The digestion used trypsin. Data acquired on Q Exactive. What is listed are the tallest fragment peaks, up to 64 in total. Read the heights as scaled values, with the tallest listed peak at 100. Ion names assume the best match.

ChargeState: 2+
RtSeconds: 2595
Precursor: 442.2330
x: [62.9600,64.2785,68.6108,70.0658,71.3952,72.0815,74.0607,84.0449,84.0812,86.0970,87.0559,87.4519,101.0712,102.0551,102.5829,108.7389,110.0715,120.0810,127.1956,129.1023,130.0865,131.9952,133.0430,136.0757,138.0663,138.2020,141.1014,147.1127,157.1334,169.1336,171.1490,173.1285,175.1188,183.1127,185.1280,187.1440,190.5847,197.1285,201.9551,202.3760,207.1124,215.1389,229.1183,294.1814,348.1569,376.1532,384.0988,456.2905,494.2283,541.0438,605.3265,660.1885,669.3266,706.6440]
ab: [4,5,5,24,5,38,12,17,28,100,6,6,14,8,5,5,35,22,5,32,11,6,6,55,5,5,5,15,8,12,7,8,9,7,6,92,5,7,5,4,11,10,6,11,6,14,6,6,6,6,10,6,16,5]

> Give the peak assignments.
147.1127 (y1 +K), 294.1814 (y2 +F), 669.3266 (y5 +M[Oxidation]EV), 215.1389 (b2 +TI), 129.1023 (y1-18), 130.0865 (y1-17), 605.3265 (y5-64), 197.1285 (b2-18), 74.0607 (a1), 187.1440 (a2), 229.1183 (int EV), 376.1532 (int M[Oxidation]EV), 72.0815 (imm V), 84.0449 (imm E-18), 84.0812 (imm K-17), 86.0970 (imm L/I), 102.0551 (imm E), 120.0810 (imm F)

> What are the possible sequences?
TIM[Oxidation]EVFK, high, 85%

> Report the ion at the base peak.
The m/z 86.0970 peak is imm L/I, meaning the immonium ion of leucine or isoleucine.

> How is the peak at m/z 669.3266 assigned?
m/z: 669.3266 | Ion: y5 | Description: the last 5 residues (MEVFK), charge 1+

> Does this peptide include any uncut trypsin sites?
No missed cleavages.

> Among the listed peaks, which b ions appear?
b2.